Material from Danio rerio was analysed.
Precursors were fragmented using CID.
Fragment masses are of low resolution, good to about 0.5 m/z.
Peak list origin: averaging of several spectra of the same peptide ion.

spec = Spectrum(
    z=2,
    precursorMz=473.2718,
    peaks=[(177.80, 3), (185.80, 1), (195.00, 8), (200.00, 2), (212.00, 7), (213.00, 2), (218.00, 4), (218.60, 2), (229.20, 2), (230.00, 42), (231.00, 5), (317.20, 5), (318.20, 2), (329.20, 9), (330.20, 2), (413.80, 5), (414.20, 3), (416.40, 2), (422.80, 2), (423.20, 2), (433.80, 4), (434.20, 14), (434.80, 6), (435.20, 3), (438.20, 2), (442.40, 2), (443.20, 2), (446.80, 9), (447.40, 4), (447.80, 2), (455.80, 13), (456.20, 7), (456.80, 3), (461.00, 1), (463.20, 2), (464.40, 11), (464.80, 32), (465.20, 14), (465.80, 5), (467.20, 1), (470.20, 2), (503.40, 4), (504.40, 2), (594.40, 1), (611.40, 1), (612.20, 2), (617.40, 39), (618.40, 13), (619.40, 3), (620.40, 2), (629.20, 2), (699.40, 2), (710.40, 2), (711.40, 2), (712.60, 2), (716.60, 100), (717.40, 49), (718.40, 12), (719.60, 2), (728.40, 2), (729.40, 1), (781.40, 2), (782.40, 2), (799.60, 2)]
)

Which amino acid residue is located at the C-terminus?
Lysine (K).

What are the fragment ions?
218.00,y_2
317.20,y_3
416.40,y_4
503.40,y_5
617.40,y_6
716.60,y_7
230.00,b_2
329.20,b_3
699.40,y_7-NH3
212.00,b_2-H2O
612.20,b_6-NH3
711.40,b_7-NH3
782.40,b_8-NH3
464.40,precursor-H2O^2+
465.20,precursor-NH3^2+
504.40,y_5 iso1
618.40,y_6 iso1
717.40,y_7 iso1

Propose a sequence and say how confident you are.
  TQVNSVVAK (confidence 99%)